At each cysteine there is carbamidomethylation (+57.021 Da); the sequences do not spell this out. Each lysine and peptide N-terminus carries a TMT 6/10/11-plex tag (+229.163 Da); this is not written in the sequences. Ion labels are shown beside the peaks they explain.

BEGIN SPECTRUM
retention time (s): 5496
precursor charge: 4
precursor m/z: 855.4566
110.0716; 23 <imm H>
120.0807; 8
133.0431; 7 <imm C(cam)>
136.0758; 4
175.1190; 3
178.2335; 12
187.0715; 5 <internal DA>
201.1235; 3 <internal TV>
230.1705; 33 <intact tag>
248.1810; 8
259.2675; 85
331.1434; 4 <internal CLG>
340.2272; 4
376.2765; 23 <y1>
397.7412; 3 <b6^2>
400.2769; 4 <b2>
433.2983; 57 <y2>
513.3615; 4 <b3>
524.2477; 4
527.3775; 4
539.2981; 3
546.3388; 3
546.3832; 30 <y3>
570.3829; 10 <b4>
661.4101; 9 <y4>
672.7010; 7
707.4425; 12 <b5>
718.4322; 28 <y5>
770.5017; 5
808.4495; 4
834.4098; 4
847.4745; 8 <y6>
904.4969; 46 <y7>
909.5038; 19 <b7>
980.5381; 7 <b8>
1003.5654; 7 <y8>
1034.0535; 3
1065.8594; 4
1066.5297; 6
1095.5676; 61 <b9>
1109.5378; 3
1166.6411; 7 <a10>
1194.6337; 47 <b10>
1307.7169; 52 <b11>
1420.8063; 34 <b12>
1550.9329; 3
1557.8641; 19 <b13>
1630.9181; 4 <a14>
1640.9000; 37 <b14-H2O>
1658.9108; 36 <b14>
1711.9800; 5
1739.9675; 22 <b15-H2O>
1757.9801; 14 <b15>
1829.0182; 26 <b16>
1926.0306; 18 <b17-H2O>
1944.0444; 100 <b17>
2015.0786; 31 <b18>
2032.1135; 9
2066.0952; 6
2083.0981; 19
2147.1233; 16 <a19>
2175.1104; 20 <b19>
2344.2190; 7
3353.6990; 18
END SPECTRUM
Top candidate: GLLGHSDADVLLHTVADACLGAVGEGDIGK (near certain, 99%)
Modified residues: only the fixed ones
Formula: C142[13C]8H246N38[15N]2O48S
Mass error: +0.1 ppm
Share of listed intensity explained: 79%
Bond coverage: 26 of 29
Species: Bacillus subtilis
Stretches of unproven order: G1-L2, L20-A22

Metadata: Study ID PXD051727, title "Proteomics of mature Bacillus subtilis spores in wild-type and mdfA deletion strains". This sample is of Bacillus subtilis PY79 origin. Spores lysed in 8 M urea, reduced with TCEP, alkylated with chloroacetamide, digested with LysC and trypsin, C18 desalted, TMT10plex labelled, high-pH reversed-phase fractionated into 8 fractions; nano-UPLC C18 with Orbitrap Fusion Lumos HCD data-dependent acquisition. Conditions of this sample: strain: PY79; material: mature spores; extract: high pH reversed-phase peptide fraction; fraction: 4. Peptides were produced with trypsin as the protease.